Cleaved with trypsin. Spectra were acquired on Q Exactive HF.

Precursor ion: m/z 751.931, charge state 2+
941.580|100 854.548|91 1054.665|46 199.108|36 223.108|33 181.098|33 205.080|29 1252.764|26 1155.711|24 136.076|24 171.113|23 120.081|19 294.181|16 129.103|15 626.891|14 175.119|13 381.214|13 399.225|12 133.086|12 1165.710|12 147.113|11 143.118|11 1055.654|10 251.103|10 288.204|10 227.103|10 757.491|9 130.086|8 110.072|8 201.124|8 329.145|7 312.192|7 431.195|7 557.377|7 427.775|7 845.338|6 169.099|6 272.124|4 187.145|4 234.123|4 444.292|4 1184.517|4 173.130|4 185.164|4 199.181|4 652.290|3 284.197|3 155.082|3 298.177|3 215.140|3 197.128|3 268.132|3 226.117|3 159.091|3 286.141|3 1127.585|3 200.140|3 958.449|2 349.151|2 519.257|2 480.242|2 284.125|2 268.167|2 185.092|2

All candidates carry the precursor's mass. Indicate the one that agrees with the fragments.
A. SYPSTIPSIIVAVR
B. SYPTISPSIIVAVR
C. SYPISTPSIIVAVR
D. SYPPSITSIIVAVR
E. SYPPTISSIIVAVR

B
Count of matched b and y ions: 10 for A, 12 for B, 10 for C, 8 for D and 8 for E.

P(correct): 0.99
Identified fragments:
Imm-Y 136.08
int. VA-CO 143.12
int. VA 171.11
int. IS-CO 173.13
y1 175.12
int. PT-H2O 181.10
int. SP 185.09
int. TI-CO 187.15
int. TI-H2O 197.13
int. PT 199.11
int. IS 201.12
int. TI 215.14
a2 223.11
b2 251.10
int. SPS 272.12
int. IVA 284.20
int. PTI-H2O 294.18
int. ISP 298.18
int. PTI 312.19
int. PTIS 399.23
y8^2 427.78
b4-H2O 431.20
y4 444.29
y5 557.38
y12^2 626.89
y7 757.49
y8 854.55
y9 941.58
y10 1054.67
y11 1155.71
y12 1252.76